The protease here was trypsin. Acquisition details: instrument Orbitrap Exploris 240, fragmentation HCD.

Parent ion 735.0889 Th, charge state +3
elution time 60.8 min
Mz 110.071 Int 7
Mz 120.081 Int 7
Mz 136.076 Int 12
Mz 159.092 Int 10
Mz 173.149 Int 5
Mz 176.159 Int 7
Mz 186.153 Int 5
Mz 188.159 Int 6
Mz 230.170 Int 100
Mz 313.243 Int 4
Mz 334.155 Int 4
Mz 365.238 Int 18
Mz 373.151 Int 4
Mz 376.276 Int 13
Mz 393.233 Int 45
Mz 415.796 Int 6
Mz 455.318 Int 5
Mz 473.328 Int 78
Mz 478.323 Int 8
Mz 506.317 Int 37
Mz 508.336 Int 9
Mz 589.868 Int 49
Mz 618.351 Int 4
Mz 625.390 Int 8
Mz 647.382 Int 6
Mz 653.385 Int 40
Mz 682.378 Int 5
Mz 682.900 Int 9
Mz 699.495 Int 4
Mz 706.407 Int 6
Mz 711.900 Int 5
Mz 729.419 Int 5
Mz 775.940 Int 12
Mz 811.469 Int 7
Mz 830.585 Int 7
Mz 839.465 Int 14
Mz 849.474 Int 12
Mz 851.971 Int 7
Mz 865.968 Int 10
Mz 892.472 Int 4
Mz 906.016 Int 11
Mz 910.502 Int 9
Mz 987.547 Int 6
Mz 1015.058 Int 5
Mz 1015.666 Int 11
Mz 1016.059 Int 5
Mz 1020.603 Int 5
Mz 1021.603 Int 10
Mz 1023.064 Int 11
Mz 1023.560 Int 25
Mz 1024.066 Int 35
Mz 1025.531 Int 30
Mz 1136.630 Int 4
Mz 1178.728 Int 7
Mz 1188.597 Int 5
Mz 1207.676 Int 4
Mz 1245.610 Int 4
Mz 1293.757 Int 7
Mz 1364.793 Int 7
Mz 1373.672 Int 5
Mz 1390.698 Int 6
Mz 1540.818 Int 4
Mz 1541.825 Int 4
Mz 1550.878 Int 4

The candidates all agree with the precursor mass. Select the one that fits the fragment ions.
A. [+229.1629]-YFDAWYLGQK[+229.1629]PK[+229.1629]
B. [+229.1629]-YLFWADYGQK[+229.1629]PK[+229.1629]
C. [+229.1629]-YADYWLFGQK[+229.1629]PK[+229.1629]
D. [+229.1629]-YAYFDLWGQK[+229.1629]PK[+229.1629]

B.

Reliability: very high
Assigned peaks:
mz,ion
230.170,cleaved tag
473.328,y_2
589.868,y_6^2
393.233,b_1
653.385,b_3
506.317,b_2
1025.531,b_6
365.238,a_1
839.465,b_4
376.276,y_1
849.474,y_10^2
136.076,Y immonium
775.940,y_9^2
1015.666,y_5
906.016,y_11^2
159.092,W immonium
865.968,b_10^2
508.336,y_5^2
910.502,b_5
682.900,y_8^2
625.390,a_3
478.323,a_2
830.585,y_3
120.081,F immonium
1178.728,y_6
1364.793,y_8
811.469,a_4
1293.757,y_7
706.407,int. YGQK[+229.1629]
415.796,y_3^2
647.382,y_7^2
1373.672,b_9
729.419,precursor-NH3^3
455.318,y_2-H2O
1188.597,b_7
1550.878,y_9
1245.610,b_8
334.155,int. FW
373.151,int. WAD